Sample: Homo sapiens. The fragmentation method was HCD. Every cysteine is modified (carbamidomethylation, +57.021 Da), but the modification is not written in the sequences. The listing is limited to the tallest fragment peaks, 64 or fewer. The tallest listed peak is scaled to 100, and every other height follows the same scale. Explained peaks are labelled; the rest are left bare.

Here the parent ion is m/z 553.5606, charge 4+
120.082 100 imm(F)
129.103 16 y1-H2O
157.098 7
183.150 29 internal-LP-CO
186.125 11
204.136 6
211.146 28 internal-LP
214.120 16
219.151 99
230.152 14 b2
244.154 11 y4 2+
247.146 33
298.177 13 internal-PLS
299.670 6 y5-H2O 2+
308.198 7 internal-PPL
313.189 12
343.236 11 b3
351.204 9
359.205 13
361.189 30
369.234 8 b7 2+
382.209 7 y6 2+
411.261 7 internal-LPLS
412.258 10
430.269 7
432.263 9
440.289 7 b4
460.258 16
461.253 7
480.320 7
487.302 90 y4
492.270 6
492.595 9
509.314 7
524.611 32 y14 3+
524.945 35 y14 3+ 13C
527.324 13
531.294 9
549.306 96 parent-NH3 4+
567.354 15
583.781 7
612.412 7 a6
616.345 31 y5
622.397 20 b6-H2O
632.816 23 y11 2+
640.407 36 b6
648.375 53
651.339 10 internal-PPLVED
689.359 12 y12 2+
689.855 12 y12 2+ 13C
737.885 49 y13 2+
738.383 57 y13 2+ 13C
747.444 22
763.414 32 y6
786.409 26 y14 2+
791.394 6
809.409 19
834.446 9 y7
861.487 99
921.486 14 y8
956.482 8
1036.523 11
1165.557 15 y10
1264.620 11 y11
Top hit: TKLPLSPPLVEDSAFEPSRK - 95%
Mods: none
Molecular formula: C100H163N25O31
Calculated monoisotopic mass: 2210.1947 Da
Bonds covered: 13 of 19
From protein: Molybdopterin synthase catalytic subunit (MOCS2, O96007)
Residues: 15-34
Stretches of unproven order: T1-K2, L5-S6, E11-D12, P17-K20